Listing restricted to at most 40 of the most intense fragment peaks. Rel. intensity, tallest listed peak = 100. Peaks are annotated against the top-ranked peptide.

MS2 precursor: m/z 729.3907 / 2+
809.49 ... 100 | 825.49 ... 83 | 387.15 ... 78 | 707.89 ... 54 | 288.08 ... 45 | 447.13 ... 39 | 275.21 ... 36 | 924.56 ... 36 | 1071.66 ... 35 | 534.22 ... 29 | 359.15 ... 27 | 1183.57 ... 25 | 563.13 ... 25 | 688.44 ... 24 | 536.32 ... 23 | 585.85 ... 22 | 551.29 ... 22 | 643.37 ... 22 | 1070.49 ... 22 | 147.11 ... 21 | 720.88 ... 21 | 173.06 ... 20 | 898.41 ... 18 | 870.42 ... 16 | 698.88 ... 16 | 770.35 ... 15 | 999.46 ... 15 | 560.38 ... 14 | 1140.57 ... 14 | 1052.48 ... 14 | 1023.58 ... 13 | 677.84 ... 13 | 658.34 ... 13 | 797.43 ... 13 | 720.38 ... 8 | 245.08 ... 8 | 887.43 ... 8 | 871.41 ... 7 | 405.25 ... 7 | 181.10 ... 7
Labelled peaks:
y1	147.11
y2	275.21
y5	560.38
y6	688.44
y7	825.49
y8	924.56
y9++	536.32
y10++	585.85
y11++	643.37
b1	173.06
b2	288.08
b3	387.15
b4	534.22
b6	770.35
b7	898.41
b8	999.46
b9	1070.49
b10	1183.57
b9-H2O	1052.48
a3	359.15
precursor-NH3++	720.88
Call: (+43.01)-EDVFVHQTAIKK (confident)
Calculated mass: 1456.7674 Da | Share of listed intensity explained: 59% | Bond coverage: 11 of 11 | Stretches of unproven order: none

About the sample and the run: The sample comes from Homo sapiens. Sample conditions: strain: NB4; material: cells; medium: RPMI-1640; method: label-free nanoLC-MS/MS, Q Exactive, Top10 HCD. Digestion protease: trypsin. For these spectra the fragmentation method was HCD.